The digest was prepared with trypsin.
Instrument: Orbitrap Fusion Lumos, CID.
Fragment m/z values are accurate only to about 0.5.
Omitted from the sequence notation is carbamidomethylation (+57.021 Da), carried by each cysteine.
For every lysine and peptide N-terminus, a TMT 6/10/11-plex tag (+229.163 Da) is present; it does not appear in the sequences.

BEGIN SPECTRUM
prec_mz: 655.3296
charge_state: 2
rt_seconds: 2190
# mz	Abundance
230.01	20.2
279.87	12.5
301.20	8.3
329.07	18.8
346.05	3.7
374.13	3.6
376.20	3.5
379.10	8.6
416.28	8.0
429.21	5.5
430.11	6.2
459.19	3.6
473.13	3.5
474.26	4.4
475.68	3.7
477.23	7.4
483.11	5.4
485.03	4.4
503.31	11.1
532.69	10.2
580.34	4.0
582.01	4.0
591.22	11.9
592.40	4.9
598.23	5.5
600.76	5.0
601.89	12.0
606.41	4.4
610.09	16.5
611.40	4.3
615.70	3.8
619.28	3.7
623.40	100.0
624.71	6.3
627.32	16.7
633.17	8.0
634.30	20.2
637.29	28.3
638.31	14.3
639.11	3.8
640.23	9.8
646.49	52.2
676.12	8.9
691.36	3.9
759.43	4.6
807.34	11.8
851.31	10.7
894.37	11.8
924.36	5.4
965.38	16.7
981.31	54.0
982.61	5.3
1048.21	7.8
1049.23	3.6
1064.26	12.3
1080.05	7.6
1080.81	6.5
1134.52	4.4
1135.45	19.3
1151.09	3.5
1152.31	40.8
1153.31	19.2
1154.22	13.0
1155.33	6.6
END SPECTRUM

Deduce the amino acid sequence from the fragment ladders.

Precursor: m/z 655.3296; charge: 2+; neutral mass: 1308.645 Da.

y-ion series, C-terminus onward, starting at 19.018 (water plus a proton):
y 459.19: +440.17 = an unresolved gap
y 619.28: +160.09 = C(+57.02)
y 676.12: +56.84 = G
y 807.34: +131.22 = M
y 894.37: +87.03 = S
y 981.31: +86.94 = S
Last y ion to MH+: 328.34 = V with the terminal +229.16

b ladder from the N-terminus, baseline proton = 1.007:
b1 329.07: +328.06 = V with the terminal +229.16
b2 416.28: +87.21 = S
b3 503.31: +87.03 = S
b4 634.30: +130.99 = M
b5 691.36: +57.06 = G
b6 851.31: +159.95 = C(+57.02)
b7 965.38: +114.07 = N
b9 1135.45: +170.07 = a gap that could be A + V, or G + L/I
From the last b ion to the whole peptide (MH+, less water): 156.19 = R

These steps get as far as VSSMGCN[170.07]R, leaving the gaps open.

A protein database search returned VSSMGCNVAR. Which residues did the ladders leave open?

170.07 = VA (calculated 170.106)
Its calculated mass is 1308.648 Da, and the precursor gives 1308.645.

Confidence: almost certain, 99%
Fragment assignments: a1 at 301.20, b1 at 329.07, b2 at 416.28, y4 at 459.19, b3 at 503.31, a4 at 606.41, y5 at 619.28, b4 at 634.30, precursor-H2O++ at 646.49, y6 at 676.12, b5 at 691.36, y7 at 807.34, b6 at 851.31, y8 at 894.37, b7 at 965.38, y9 at 981.31, b9 at 1135.45